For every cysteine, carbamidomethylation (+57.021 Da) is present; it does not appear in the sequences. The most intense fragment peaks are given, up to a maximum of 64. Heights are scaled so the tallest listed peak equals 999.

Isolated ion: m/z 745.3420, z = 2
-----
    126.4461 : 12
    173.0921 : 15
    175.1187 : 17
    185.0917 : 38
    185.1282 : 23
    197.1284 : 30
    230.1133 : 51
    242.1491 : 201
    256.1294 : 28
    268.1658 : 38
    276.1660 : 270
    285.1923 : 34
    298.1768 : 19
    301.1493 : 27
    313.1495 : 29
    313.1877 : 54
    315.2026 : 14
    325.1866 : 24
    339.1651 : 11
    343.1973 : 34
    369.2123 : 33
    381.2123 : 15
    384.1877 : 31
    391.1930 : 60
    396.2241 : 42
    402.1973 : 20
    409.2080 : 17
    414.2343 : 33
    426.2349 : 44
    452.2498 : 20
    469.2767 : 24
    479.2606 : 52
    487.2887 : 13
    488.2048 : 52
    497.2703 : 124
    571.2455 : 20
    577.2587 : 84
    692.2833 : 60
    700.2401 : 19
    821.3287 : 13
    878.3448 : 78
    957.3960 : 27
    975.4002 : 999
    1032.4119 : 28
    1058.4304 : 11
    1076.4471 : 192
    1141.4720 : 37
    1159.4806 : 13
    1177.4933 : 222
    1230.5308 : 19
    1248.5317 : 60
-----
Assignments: y1 +R 175.1187, y2 +T 276.1660, y3 +D 391.1930, y5 +AD 577.2587, y6 +D 692.2833, y7 +E 821.3287, y8 +G 878.3448, y9 +P 975.4002, y9++ 488.2048, y10 +T 1076.4471, y11 +T 1177.4933, y12 +A 1248.5317, b3 +GAL 242.1491, b4 +A 313.1877, b5 +T 414.2343, y9-H2O 957.3960, y10-H2O 1058.4304, y11-H2O 1159.4806, y12-H2O 1230.5308, b5-H2O 396.2241, b6-H2O 497.2703, a4 285.1923, int. AT 173.0921, int. AL 185.1282, int. TPG 256.1294
Assignment: GALATTPGEDADDTR (confidence 99%)
Modifications: none
Theoretical neutral mass: 1488.6692 Da
Precursor mass error: +0.1 ppm
Matched intensity: 80%
Backbone bonds with an ion: 11 of 14
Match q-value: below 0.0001
Source protein: adenosylmethionine decarboxylase (SMACR_03157, A0A8S8ZY19)
Taxon: Sordaria macrospora
Observed mass: 1488.669 Da
Order not shown by the fragments: G1-L3, A11-D12

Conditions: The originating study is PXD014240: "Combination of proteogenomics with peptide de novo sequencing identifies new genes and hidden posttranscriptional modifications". Sample source (organism): Sordaria macrospora. Conditions of this sample: strain: R19027 (wild type); genotype: wild type; genome: PRJNA391581; material: mycelium; time: 7 days; medium: BMM liquid medium; method: trypsin digestion, pH 8. Peptides were generated by digestion with trypsin.